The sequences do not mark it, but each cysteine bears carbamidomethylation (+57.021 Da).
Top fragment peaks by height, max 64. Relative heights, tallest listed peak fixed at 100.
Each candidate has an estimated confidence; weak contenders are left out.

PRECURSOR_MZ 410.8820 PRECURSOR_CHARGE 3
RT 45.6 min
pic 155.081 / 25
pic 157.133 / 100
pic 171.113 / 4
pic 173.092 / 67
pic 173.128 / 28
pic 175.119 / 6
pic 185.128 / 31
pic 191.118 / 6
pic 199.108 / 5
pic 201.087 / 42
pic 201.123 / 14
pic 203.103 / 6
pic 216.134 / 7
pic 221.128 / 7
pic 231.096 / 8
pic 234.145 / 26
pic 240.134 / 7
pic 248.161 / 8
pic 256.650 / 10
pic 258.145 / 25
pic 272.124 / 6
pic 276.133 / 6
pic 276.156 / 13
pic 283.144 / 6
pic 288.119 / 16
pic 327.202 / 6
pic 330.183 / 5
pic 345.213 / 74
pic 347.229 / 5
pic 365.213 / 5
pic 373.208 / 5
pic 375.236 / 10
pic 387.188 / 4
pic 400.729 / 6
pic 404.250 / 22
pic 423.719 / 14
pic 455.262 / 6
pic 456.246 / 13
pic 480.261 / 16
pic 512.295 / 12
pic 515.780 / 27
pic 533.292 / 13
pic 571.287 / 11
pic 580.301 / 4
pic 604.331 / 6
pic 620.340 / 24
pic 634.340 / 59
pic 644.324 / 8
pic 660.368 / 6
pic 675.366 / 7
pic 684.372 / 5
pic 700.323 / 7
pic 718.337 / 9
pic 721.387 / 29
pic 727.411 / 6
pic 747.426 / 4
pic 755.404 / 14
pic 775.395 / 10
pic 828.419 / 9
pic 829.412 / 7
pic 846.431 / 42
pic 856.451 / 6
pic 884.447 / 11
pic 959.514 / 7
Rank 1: AEALADRVEEK (99%)
PTMs: none
Elemental formula: C51H87N15O20
Theoretical neutral mass: 1229.6252 Da
Precursor mass error: -0.8 ppm
Matched intensity: 31%
Bond coverage: 8 of 10
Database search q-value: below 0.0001
Source protein: Cell division protein ZapA (SPO1867, Q5LSA1)
Protein positions: 118-128
Taxon: Ruegeria pomeroyi
Identified fragments:
173.092: a2
201.087: b2
203.103: y3++
258.145: y2-H2O
272.124: b3
276.156: y2
387.188: y3-H2O
423.719: y7++
456.246: b5
480.261: y8++
515.780: y9++
580.301: y10++
660.368: y5
775.395: y6
828.419: y7-H2O
829.412: y7-NH3
846.431: y7
959.514: y8
Likely interfering peptide: ALTEGLSK [z=2] - b2 185.128, y2 234.145, y3 347.229, y4 404.250, y5 533.292, y6 634.340, y7 747.426

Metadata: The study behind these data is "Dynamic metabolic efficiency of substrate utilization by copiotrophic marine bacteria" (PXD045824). Organisms in this study: Alteromonas macleodii and Ruegeria pomeroyi DSS-3. The sample: strain: DSS-3; material: cells; medium: acetate. Proteolysis was carried out with trypsin. Note that the instrument was Orbitrap Fusion.